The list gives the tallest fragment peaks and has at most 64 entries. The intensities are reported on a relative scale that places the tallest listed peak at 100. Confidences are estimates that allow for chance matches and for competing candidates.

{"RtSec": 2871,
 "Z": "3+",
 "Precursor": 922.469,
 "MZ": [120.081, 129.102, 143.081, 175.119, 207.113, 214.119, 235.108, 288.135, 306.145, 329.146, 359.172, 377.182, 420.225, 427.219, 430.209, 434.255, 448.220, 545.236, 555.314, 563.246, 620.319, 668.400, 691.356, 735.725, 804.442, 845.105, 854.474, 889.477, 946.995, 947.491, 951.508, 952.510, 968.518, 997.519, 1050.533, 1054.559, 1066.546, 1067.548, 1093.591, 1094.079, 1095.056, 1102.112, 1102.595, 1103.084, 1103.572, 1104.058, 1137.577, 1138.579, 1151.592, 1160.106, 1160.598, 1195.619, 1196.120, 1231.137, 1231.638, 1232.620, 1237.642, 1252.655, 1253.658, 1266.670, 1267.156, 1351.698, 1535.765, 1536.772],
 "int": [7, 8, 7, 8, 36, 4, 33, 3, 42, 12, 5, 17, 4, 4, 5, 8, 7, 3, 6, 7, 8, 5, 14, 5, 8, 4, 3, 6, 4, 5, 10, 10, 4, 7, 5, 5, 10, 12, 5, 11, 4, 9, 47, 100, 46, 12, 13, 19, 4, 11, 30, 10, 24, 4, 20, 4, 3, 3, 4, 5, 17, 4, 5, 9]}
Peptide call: SFAAADPLTDKIGQNVADFLAADMKR
Estimated confidence: very strong, 99%
Could also be: none
Modifications: none; Molecular formula: C121H193N33O39S; Monoisotopic mass: 2764.3854 Da; Taxon: Akkermansia muciniphila; Order taken from the database: S1-F2, P7-I12, G13-V16, A22-D23, M24-K25
Matched peaks: [(175.119, "y1"), (434.255, "y3"), (620.319, "y5"), (691.356, "y6"), (804.442, "y7"), (951.508, "y8"), (1066.546, "y9"), (1137.577, "y10"), (1535.765, "y14"), (235.108, "b2"), (306.145, "b3"), (377.182, "b4"), (448.220, "b5"), (563.246, "b6"), (288.135, "b3-H2O"), (359.172, "b4-H2O"), (430.209, "b5-H2O"), (545.236, "b6-H2O"), (207.113, "a2"), (420.225, "a5"), (214.119, "int. AAA"), (329.146, "int. AAAD"), (427.219, "int. DPLT"), (555.314, "int. PLTDK"), (668.400, "int. PLTDKI"), (120.081, "imm(F)"), (952.510, "y8 iso1"), (1067.548, "y9 iso1"), (1138.579, "y10 iso1")]

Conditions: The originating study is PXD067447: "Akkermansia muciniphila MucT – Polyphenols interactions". This sample is of Akkermansia muciniphila ATCC BAA-835 origin. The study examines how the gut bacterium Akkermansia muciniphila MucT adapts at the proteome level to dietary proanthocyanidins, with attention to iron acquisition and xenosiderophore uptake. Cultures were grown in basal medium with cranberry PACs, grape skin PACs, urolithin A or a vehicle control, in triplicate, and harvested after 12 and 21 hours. Sample details: strain: MucT (ATCC BAA-835); material: cells; medium: basal medium; treatment: vehicle control; time: 12 h. Enzyme: trypsin. Acquisition details: instrument Orbitrap Exploris 480, fragmentation HCD.